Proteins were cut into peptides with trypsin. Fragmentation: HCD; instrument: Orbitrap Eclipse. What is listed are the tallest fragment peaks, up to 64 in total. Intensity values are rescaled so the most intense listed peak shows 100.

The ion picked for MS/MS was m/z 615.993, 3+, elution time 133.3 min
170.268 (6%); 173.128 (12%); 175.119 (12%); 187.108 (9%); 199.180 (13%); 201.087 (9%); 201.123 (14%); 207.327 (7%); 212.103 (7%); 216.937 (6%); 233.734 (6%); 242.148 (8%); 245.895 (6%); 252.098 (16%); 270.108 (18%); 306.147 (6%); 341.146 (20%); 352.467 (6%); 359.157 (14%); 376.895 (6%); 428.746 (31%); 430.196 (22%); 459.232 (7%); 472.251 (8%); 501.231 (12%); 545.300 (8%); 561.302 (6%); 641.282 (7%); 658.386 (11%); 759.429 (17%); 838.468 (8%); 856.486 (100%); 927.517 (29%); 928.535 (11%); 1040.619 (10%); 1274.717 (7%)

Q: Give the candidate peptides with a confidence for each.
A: (+42.01)-ASSAAAASFLAPTLEQLR (prob. 99%)

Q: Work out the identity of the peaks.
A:
175.119	y1
201.087	b2
242.148	int. QL
270.108	b3-H2O
306.147	int. ASF
341.146	b4-H2O
359.157	b4
428.746	y7 2+
430.196	b5
501.231	b6
545.300	y4
641.282	b8-H2O
658.386	y5
759.429	y6
838.468	y7-H2O
856.486	y7
927.517	y8
1040.619	y9
1274.717	y11

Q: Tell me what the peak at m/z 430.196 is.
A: The annotation at m/z 430.196 is b5, which stands for the first 5 residues (ASSAA), charge 1+.

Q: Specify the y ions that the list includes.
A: y1, y4, y5, y6, y7, y8, y9 and y11.

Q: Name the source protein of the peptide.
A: Cyclin-D1-binding protein 1 (Ccndbp1, G3H0W0), residues 2 to 19.